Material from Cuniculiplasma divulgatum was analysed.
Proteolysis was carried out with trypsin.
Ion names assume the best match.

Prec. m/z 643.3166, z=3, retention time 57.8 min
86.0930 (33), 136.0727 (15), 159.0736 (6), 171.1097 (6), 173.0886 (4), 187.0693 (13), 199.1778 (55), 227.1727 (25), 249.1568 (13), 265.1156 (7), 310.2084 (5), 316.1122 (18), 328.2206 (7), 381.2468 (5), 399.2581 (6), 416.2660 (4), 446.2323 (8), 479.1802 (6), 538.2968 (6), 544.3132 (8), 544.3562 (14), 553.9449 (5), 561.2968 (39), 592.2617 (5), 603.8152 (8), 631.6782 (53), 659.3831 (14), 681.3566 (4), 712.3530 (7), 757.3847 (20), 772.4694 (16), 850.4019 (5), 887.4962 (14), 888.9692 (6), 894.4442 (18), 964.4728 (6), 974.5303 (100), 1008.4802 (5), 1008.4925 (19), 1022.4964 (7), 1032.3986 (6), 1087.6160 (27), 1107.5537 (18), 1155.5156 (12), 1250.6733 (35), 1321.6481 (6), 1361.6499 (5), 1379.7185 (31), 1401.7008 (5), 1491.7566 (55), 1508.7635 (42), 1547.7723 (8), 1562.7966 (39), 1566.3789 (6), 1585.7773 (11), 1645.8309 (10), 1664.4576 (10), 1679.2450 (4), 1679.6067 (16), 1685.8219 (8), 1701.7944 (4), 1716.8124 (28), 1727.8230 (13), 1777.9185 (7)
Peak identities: 446.2323 y(4); 757.3847 y(7) +DPV; 894.4442 y(8) +H; 1008.4802 y(9) +N; 1107.5537 y(10) +V; 603.8152 y(11)^2+ +V; 1701.7944 y(16); 227.1727 b(2) +LI; 328.2206 b(3) +T; 399.2581 b(4) +A; 310.2084 b(3)-18; 381.2468 b(4)-18; 199.1778 a(2); 964.4728 p^2+
Sequence: LITAIGDVVNHDPVVGDR, carrying a calcium ion in place of two protons (+37.947 Da) at an undetermined site [90%]
Protein match: Glycogen phosphorylase, muscle form (PYGM, P00489); Residues: 623-640; Species: Oryctolagus cuniculus